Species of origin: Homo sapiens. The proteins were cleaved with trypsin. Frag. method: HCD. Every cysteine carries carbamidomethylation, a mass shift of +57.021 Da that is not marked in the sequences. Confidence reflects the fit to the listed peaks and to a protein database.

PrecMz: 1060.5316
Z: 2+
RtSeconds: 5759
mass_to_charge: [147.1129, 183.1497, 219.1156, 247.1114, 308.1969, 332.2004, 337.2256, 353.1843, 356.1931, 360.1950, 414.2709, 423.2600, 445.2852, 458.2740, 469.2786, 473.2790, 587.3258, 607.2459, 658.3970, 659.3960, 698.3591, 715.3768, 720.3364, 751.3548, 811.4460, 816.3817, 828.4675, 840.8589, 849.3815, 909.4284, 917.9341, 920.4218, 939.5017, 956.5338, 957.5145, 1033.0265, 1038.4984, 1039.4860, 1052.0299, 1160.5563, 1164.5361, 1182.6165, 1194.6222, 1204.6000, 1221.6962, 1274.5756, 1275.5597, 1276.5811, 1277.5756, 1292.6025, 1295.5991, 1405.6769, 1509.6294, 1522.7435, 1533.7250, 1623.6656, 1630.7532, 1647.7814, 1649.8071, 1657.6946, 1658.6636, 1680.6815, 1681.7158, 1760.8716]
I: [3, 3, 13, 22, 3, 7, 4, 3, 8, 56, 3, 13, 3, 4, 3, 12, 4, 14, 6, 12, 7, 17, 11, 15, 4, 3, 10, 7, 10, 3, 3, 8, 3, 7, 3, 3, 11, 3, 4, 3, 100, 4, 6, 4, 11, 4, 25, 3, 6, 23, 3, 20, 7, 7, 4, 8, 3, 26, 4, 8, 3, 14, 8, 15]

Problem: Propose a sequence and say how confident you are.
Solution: M[+15.9949]VIINQLQPFAEICNDAK - confident, 99%

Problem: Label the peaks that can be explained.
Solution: 147.1129 = y1 +K, 607.2459 = y5, 720.3364 = y6 +I, 849.3815 = y7 +E, 920.4218 = y8 +A, 1164.5361 = y10 +PF, 1292.6025 = y11 +Q, 1405.6769 = y12 +L, 1533.7250 = y13 +Q, 1647.7814 = y14 +N, 1760.8716 = y15 +I, 247.1114 = b2 +M[+15.9949]V, 360.1950 = b3 +I, 473.2790 = b4 +I, 587.3258 = b5 +N, 715.3768 = b6 +Q, 828.4675 = b7 +L, 956.5338 = b8 +Q, 1274.5756 = y11-H2O, 1275.5597 = y11-NH3, 1630.7532 = y14-NH3, 698.3591 = b6-NH3, 811.4460 = b7-NH3, 939.5017 = b8-NH3, 1182.6165 = b10-H2O, 219.1156 = a2, 332.2004 = a3, 445.2852 = a4, 1052.0299 = parent-NH3^2+, 356.1931 = internal INQ, 469.2786 = internal IINQ

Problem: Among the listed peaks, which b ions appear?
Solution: b2, b3, b4, b5, b6, b7 and b8.

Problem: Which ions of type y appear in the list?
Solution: y1, y5, y6, y7, y8, y10, y11, y12, y13, y14 and y15.